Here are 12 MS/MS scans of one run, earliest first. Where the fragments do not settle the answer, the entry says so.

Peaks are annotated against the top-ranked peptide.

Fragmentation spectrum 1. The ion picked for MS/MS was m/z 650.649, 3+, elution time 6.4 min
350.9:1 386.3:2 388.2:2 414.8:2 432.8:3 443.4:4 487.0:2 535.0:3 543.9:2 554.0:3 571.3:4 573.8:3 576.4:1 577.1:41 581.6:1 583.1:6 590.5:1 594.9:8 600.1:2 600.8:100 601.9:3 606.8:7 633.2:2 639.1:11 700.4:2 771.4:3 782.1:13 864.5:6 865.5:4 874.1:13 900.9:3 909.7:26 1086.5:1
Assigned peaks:
388.2 y4
432.8 y9(2+)
487.0 b9(2+)
639.1 y6
700.4 b5
771.4 b6
782.1 b15(2+)
864.5 y9
865.5 y9+i
874.1 b17(2+)
909.7 b18(2+)
1086.5 b10
Suggested sequence: [+229.1629]-GAQDVAGGSNPGAHNPSAN - 90%
Mods: a TMT 6/10/11-plex tag on the N-terminus
Chemical formula: C76[13C]4H125N26[15N]O30
Bond coverage: 8 of 18
Peptide ends: one end was not made by the enzyme

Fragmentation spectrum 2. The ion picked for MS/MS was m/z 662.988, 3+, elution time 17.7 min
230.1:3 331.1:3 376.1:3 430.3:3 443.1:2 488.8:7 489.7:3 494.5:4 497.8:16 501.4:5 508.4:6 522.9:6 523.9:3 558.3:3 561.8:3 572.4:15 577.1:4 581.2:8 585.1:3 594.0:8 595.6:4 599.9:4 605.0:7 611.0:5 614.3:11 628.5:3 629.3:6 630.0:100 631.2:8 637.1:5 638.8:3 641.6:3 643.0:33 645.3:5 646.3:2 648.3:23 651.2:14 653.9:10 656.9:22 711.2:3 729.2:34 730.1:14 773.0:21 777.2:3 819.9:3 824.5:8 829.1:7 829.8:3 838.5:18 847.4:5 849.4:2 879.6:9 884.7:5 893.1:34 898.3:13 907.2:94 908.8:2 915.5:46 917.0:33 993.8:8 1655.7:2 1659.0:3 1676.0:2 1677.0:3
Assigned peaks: nothing assigned
Suggested sequence: unassigned

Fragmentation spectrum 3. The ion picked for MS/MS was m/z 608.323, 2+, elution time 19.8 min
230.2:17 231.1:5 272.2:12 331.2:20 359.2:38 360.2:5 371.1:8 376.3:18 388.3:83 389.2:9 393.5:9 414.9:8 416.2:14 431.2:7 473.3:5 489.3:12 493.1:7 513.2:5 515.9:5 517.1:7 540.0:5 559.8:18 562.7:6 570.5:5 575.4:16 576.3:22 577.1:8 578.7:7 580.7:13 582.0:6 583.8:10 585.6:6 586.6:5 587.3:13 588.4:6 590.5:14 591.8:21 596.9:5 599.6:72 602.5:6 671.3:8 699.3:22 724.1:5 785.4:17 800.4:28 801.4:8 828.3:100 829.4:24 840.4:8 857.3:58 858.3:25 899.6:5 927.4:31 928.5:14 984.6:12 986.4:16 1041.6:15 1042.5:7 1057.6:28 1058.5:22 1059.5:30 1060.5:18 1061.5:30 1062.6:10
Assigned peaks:
272.2 y3-NH3
331.2 a1
359.2 b1
360.2 b1+i
371.1 y4-NH3
388.3 y4
389.2 y4+i
416.2 b2
513.2 b3
517.1 y5
599.6 prec-H2O(2+)
699.3 b4
800.4 y7
801.4 y7+i
828.3 b5
829.4 b5+i
840.4 y8-NH3
857.3 y8
858.3 y8+i
927.4 b6
928.5 b6+i
984.6 b7
1041.6 b8
1042.5 b8+i
Suggested sequence: [+229.1629]-EGPWEVGGR - 99%
Mods: a TMT 6/10/11-plex tag on the N-terminus
Chemical formula: C51[13C]4H83N14[15N]O16
Bond coverage: 8 of 8

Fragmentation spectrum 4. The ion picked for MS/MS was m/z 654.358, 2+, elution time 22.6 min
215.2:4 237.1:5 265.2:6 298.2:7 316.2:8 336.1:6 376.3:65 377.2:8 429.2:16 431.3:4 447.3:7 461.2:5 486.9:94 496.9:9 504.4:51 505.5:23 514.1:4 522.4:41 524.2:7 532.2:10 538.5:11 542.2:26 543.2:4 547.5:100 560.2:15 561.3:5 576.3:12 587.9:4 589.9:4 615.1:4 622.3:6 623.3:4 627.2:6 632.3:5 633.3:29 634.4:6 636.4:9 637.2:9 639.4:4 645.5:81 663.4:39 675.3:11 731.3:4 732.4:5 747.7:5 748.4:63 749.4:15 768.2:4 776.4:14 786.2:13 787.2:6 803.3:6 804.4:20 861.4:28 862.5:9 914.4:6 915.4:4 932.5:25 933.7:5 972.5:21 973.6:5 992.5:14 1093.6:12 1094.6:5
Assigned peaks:
215.2 b2
298.2 b3-H2O
316.2 b3
376.3 y1
377.2 y1+i
429.2 b4-H2O
431.3 y5(2+)
447.3 b4
496.9 y6(2+)
504.4 y2
505.5 y2+i
538.5 y7-H2O(2+)
542.2 b5-H2O
543.2 b5-H2O+i
547.5 y7(2+)
560.2 b5
561.3 b5+i
633.3 y3
634.4 y3+i
645.5 prec-H2O(2+)
675.3 b6
731.3 y4-NH3
748.4 y4
749.4 y4+i
776.4 a7
804.4 b7
861.4 y5
862.5 y5+i
914.4 b8-H2O
932.5 b8
933.7 b8+i
992.5 y6
1093.6 y7
1094.6 y7+i
Suggested sequence: TITMLDEQK[+229.1629] - 99%
Mods: a TMT 6/10/11-plex tag on K9
Chemical formula: C53[13C]4H99N12[15N]O19S
Bond coverage: 7 of 8

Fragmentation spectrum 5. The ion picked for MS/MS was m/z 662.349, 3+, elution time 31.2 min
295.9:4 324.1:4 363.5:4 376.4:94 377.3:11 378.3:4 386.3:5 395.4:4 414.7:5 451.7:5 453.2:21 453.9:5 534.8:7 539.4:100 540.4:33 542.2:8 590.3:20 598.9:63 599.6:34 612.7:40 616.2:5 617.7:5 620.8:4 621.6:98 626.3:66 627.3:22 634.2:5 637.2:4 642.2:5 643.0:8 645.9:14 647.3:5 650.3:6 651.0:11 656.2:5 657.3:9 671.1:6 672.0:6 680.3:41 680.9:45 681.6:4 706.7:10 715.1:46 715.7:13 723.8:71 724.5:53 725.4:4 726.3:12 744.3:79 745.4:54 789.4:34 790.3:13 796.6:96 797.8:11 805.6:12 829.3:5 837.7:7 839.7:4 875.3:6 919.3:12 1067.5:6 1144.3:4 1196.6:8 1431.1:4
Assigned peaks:
376.4 y1
377.3 y1+i
386.3 a2
395.4 y4(2+)
539.4 y2
540.4 y2+i
542.2 b3
590.3 b9-H2O(2+) or b9-NH3(2+)
598.9 b9(2+)
621.6 y8(2+)
626.3 y3
627.3 y3+i
657.3 b4
680.3 b10(2+)
715.1 b11-H2O(2+)
723.8 b11(2+)
726.3 b5-H2O
744.3 b5
789.4 y4
790.3 y4+i
796.6 b12-H2O(2+)
805.6 b12(2+)
1067.5 b8
1144.3 y7
1196.6 b9
Suggested sequence: [+229.1629]-ALQDSPPEEYSYK[+229.1629] - 99%
Mods: a TMT 6/10/11-plex tag on the N-terminus and a TMT 6/10/11-plex tag on K13
Chemical formula: C84[13C]8H139N17[15N]2O29
Bond coverage: 9 of 12
Peptide ends: one end was not made by the enzyme

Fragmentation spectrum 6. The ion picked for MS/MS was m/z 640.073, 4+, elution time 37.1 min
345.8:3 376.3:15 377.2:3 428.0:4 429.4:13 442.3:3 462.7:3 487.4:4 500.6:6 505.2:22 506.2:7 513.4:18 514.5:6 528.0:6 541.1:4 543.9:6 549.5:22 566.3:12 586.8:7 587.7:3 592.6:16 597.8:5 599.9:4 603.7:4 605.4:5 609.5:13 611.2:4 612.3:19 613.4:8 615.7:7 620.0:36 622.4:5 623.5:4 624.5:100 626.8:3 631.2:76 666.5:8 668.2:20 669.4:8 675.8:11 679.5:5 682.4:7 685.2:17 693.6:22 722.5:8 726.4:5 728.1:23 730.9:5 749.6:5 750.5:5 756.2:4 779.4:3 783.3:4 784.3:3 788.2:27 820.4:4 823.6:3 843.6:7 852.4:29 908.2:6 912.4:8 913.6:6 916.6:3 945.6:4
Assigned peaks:
376.3 y1
377.2 y1+i
442.3 b2
505.2 y2
506.2 y2+i
513.4 b3
514.5 b3+i
549.5 b8(2+)
612.3 b4
613.4 b4+i
624.5 b9(2+)
668.2 y3
693.6 b10(2+)
726.4 b5
730.9 y9(2+)
783.3 y4
788.2 y10(2+)
852.4 y11(2+)
912.4 y5
Suggested sequence: [+229.1629]-VLAVNQENEHLM[+15.9949]EDYEK[+229.1629], carrying a sodium ion in place of a proton (+21.982 Da) at an undetermined site - 90%

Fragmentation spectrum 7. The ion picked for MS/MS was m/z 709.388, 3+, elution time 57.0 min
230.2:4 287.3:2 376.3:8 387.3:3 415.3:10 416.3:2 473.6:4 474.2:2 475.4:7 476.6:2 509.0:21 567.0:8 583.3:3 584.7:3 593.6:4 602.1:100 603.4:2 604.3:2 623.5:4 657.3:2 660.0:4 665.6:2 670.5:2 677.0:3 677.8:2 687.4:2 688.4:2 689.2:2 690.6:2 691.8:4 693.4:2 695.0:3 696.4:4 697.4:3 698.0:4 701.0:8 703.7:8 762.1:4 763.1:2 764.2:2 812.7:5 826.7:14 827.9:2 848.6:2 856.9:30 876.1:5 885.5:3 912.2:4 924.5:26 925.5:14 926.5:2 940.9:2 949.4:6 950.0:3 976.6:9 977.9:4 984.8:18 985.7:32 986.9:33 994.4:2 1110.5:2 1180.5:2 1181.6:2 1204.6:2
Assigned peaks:
287.3 b1
376.3 y1
387.3 a2
415.3 b2
416.3 b2+i
475.4 y2
567.0 b9(2+)
583.3 b4
602.1 y8(2+)
623.5 b10(2+)
696.4 b5
826.7 b13(2+)
856.9 y13(2+)
876.1 b14(2+)
924.5 b7
925.5 b7+i
976.6 y6-H2O
Suggested sequence: [+229.1629]-GQPAIIDGELYNEVK[+229.1629] + a sodium ion in place of a proton (+21.982 Da) (site open) - 90%

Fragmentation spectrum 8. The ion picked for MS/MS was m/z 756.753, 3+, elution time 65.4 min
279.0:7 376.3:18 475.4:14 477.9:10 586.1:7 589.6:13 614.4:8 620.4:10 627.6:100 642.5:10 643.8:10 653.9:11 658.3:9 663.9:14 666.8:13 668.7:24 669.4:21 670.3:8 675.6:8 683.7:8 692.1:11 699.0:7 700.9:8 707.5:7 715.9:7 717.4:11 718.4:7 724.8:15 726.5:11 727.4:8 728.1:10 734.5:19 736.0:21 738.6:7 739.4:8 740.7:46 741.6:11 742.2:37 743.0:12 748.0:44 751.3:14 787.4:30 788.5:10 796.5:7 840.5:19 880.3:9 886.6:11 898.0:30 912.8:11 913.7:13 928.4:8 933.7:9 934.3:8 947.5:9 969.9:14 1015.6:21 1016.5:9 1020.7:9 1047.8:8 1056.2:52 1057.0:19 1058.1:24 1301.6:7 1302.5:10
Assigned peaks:
376.3 y1
475.4 y2
477.9 y6(2+)
589.6 y3
627.6 y9(2+)
658.3 b4 or b10(2+)
692.1 y10(2+)
740.7 y4
787.4 b5
788.5 b5+i
840.5 b13(2+)
886.6 b6
947.5 b15(2+)
969.9 y15(2+)
1015.6 b7
1016.5 b7+i
Suggested sequence: [+229.1629]-TITLEVEPSDTIENVK[+229.1629] plus a sodium ion in place of a proton (+21.982 Da), site not determined - 90%

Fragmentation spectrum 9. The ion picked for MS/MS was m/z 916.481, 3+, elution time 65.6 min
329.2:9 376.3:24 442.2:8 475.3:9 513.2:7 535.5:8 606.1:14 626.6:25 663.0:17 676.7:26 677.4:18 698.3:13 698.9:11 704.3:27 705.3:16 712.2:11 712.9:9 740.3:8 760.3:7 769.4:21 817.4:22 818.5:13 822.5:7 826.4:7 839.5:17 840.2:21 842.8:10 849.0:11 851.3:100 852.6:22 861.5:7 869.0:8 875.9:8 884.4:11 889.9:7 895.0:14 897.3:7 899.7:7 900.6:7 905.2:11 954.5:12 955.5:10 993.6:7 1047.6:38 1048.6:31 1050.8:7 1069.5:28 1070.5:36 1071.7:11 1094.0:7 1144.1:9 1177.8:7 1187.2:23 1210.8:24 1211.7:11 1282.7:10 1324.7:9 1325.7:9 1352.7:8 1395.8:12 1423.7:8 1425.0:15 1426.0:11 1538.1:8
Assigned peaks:
329.2 b1
376.3 y1
442.2 b2
475.3 y2
513.2 b3
535.5 b8(2+)
606.1 y8(2+)
626.6 b4
663.0 y9(2+)
698.3 y10(2+)
740.3 b5
760.3 b13-H2O(2+)
769.4 b13(2+)
822.5 b6-NH3
839.5 b6
840.2 y13(2+)
851.3 b14(2+)
897.3 y14(2+)
954.5 b7
1047.6 y7
1048.6 y7+i
1069.5 b8
1070.5 b18-H2O(2+)
1177.8 b20-H2O(2+)
1324.7 y9
1325.7 y9+i
1352.7 b11
1395.8 y10
1423.7 b12
1538.1 b13
Suggested sequence: [+229.1629]-VIAINVDDPDAANYNDIN[+0.9840]DVK[+229.1629] - 50%; or [+229.1629]-VIAINVDDPDAANYN[+0.9840]DINDVK[+229.1629] - 45%

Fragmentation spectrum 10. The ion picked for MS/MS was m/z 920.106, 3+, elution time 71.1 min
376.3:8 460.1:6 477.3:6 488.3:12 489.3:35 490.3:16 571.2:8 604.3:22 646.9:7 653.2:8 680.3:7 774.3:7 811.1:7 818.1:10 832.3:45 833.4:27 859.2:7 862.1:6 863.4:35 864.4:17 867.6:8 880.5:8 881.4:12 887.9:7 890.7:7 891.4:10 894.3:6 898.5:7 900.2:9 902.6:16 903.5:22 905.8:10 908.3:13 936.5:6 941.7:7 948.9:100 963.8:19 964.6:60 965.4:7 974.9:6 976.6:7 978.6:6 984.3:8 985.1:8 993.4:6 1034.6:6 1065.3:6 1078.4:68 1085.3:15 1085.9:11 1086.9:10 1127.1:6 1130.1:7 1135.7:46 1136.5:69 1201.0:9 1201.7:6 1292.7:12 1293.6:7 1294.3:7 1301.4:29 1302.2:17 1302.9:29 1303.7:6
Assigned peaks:
376.3 y1
488.3 b2
489.3 y2
604.3 y3
646.9 y9(2+)
832.3 b6
833.4 b6+i
863.4 y6
864.4 y6+i
948.9 b14(2+)
963.8 y14(2+)
978.6 y7
1078.4 b17(2+)
1135.7 b18(2+)
1136.5 y18(2+)
1201.0 y19(2+)
1292.7 y9
1293.6 y9+i
Suggested sequence: [+229.1629]-EESAADWALYTYEDGSDDLK[+229.1629] plus a sodium ion in place of a proton (+21.982 Da), site not determined - 40%

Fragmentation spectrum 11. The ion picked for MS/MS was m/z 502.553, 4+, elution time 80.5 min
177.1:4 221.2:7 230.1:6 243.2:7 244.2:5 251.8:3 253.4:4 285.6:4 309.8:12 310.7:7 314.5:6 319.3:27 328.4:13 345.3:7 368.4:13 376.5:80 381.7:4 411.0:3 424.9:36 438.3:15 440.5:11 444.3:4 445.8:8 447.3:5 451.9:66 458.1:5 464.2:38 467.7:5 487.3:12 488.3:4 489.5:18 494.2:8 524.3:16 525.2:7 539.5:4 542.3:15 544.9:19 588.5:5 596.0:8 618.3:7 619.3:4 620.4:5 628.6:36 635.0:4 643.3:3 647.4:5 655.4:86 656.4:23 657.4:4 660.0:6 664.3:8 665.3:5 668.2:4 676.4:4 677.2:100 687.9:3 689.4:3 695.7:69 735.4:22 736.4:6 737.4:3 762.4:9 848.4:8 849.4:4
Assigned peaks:
309.8 y3(2+)
328.4 b5(2+)
376.5 y1
487.3 y2-H2O
524.3 b4-H2O
525.2 b4-H2O+i
542.3 b4
618.3 y3
619.3 y3+i
628.6 y9(2+)
655.4 b5
656.4 b5+i
677.2 y10(2+)
689.4 y4
695.7 b12(2+)
Suggested sequence: [+229.1629]-PGASLPPLDLQALEK[+229.1629] - 99%
Mods: a TMT 6/10/11-plex tag on the N-terminus and a TMT 6/10/11-plex tag on K15
Chemical formula: C86[13C]8H157N19[15N]2O26
Bond coverage: 6 of 14

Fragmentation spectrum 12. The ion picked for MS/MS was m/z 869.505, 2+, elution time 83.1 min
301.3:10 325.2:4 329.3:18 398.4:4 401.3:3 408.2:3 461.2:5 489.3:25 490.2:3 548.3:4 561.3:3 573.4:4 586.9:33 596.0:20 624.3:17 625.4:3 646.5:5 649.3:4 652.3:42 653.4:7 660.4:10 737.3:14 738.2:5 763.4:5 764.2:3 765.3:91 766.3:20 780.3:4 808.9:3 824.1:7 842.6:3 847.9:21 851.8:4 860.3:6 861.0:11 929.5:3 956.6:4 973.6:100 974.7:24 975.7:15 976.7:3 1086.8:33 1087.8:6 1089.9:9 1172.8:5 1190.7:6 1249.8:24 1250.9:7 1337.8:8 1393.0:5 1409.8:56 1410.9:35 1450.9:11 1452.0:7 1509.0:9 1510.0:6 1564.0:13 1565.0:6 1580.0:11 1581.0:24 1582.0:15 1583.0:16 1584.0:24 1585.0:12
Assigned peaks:
301.3 a1
329.3 b1
401.3 y3
461.2 a2
489.3 b2
490.2 b2+i
548.3 y4
624.3 a3
649.3 y5
652.3 b3
653.4 b3+i
737.3 a4
763.4 y6
764.2 y6+i
765.3 b4
766.3 b4+i
956.6 y8-NH3
973.6 y8
974.7 y8+i
1086.8 y9
1087.8 y9+i
1089.9 b7
1172.8 b8-H2O
1190.7 b8
1249.8 y10
1250.9 y10+i
1337.8 b9
1409.8 y11
1410.9 y11+i
1450.9 b10
1452.0 b10+i
1564.0 b11
1565.0 b11+i
Suggested sequence: [+229.1629]-VC[+57.0215]YLPLNTFLLR - 99%
Mods: a TMT 6/10/11-plex tag on the N-terminus and carbamidomethylation on C2
Chemical formula: C79[13C]4H133N18[15N]O19S
Bond coverage: 10 of 11

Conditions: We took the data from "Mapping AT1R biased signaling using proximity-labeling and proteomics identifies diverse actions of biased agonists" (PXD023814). Sample source (organism): Homo sapiens. For digestion, trypsin was used. Peptide fragmentation: CID. Fragment tolerance: 0.5 m/z.